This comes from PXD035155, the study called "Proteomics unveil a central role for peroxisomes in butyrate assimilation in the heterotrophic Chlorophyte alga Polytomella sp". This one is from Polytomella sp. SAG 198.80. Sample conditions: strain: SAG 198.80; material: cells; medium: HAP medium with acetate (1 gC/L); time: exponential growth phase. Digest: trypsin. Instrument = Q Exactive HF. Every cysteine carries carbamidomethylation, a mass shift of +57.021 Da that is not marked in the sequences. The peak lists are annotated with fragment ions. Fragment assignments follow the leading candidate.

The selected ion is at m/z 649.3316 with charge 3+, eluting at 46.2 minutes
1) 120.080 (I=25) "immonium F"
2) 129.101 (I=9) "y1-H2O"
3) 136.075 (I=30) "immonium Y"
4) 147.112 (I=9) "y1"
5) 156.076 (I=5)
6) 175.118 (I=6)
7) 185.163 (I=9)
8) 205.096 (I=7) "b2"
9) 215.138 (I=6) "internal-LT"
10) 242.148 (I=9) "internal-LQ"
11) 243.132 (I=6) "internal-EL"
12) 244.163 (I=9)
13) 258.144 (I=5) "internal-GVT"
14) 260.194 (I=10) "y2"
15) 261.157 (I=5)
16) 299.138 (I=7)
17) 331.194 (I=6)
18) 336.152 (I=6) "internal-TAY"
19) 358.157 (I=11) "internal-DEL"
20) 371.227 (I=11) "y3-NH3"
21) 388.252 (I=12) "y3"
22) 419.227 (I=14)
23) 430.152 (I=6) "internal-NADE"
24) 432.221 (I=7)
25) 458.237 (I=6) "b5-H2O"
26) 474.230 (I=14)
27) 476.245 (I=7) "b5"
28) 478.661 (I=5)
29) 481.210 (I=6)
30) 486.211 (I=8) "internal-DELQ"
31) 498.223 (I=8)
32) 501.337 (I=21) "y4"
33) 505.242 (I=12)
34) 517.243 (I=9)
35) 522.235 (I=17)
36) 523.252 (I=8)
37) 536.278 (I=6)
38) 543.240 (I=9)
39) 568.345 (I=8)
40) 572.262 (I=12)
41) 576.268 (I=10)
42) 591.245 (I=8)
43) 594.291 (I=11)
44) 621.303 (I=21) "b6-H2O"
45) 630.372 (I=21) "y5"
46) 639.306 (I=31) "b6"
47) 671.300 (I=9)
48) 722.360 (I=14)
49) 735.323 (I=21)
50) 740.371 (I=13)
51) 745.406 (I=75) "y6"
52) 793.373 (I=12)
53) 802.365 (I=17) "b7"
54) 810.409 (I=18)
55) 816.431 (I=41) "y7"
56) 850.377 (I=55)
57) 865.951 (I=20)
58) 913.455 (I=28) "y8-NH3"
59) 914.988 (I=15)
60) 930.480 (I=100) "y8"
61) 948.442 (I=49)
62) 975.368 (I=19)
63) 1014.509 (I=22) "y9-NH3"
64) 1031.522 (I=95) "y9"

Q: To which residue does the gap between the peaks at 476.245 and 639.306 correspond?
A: The interval measures 163.061 and matches tyrosine (Y), residue mass 163.063.

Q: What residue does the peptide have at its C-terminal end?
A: Residue: lysine (K).

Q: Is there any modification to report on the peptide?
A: Nope.

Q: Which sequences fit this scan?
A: {"FGVTAYYLTNADELQIK": "99%"}

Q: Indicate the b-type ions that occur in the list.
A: b2, b5, b6 and b7.

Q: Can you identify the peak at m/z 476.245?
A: The ion observed at m/z 476.245 is b5. It represents the first 5 residues (FGVTA), charge 1+.

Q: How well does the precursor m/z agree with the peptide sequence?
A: The deviation from the calculated m/z of 649.3350 is -5.3 ppm.